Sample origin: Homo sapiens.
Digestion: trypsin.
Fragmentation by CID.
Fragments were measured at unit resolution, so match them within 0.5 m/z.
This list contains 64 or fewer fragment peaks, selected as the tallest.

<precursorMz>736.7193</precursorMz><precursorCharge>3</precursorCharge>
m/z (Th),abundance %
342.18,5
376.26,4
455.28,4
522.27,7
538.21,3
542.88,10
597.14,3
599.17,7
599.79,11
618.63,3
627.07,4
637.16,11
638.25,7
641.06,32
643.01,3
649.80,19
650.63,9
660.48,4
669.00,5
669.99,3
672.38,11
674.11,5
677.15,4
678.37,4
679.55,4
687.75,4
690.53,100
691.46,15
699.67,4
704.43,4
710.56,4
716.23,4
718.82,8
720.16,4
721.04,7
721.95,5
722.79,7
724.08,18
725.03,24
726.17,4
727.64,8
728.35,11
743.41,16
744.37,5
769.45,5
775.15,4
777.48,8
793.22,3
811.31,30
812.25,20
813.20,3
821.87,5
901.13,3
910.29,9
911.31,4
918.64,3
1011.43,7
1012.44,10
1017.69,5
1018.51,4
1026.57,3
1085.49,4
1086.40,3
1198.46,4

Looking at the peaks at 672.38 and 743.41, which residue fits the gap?
Here the gap is 71.03, a match for alanine (A) with its residue mass of 71.04.

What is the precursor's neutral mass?
It is 2207.136 Da, since (m/z − 1.00728) × 3 gives that value.

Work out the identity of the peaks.
y4 at 522.27 | y5 +D at 637.16 | y7 +SS at 811.31 | y8 +V at 910.29 | y9 +T at 1011.43 | b4 at 672.38 | b5 +A at 743.41 | b8²⁺ +PDE at 542.88 | b9²⁺ +I at 599.79 | b10²⁺ +T at 649.80 | b10-H2O²⁺ at 641.06 | b11-H2O²⁺ at 690.53 | b5 isotope at 744.37 | y7 isotope at 812.25 | y8 isotope at 911.31

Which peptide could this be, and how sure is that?
[TMT6plex]-IDTIAPDEITVSSDFEAR
Chance of being right: 99%

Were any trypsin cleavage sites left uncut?
None were missed.

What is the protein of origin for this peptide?
Ephrin type-A receptor 2 (EPHA2, P29317), residues 142 to 159.